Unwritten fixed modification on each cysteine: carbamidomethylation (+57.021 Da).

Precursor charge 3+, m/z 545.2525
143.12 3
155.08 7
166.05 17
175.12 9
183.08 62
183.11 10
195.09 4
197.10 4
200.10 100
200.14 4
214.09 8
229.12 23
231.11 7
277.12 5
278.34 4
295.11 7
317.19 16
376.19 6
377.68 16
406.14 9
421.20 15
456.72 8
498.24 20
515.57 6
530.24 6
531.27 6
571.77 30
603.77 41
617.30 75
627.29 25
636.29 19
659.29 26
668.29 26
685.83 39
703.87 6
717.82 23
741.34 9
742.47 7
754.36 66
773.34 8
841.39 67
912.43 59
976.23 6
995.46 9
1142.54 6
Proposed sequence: AQVEFM[+15.9949]ASHGNEAAR - 0.99
Chemical formula: C67H104N22O24S
Explained intensity: 85%
Bond coverage: 10 of 14
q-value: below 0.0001
Protein: ArfGAP with dual PH domains 1 (Adap1, E9PY16)
Species: Mus musculus
Neutral mass: 1632.736 Da
Order taken from the database: A1-Q2, G10-E12
Annotated peaks:
  175.12 y1
  183.08 b2-NH3
  195.09 internal-HG
  200.10 b2
  229.12 internal-VE
  277.12 internal-EF
  295.11 internal-FM[+15.9949]
  317.19 y3
  376.19 internal-VEF
  377.68 y7(2+)
  421.20 y8(2+)
  456.72 y9(2+)
  498.24 y10-CH4SO(2+)
  530.24 y10(2+)
  571.77 y11-CH4SO(2+)
  603.77 y11(2+)
  617.30 y6
  636.29 y12-CH4SO(2+)
  659.29 b12(2+)
  668.29 y12(2+)
  685.83 y13-CH4SO(2+)
  717.82 y13(2+)
  754.36 y7
  773.34 y14-NH3(2+)
  841.39 y8
  912.43 y9
  995.46 y10-CH4SO
  1142.54 y11-CH4SO

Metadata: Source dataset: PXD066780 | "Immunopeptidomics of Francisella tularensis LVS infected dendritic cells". Protease digestion: not performed. The mass spectrometer was Q Exactive.